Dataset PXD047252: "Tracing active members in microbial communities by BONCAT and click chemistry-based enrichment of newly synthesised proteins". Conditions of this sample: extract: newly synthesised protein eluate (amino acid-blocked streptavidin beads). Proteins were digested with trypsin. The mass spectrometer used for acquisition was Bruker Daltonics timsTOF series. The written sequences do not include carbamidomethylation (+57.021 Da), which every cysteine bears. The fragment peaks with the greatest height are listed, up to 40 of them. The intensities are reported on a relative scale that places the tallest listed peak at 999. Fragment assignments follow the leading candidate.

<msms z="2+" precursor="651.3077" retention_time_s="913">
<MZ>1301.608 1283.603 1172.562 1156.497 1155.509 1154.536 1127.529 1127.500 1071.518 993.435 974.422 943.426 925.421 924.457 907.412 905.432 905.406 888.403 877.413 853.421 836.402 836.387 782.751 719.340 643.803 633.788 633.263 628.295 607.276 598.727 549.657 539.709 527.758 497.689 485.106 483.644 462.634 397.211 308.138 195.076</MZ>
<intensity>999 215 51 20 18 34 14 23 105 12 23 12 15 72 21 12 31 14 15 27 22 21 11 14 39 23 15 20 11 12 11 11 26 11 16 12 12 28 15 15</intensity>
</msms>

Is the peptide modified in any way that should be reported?
Negative.

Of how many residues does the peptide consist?
A total of 11 residues.

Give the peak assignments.
397.21: y3, 853.42: y7, 924.46: y8, 1071.52: y9, 1172.56: y10, 719.34: b6, 905.41: b8, 1155.51: b10, 836.39: y7-17, 907.41: y8-17, 527.76: y9-17^2, 1154.54: y10-18, 974.42: b9-18, 877.41: a8, 1301.61: precursor

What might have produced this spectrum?
ETFANRGESYK
Confidence: 0.99
Could also be: none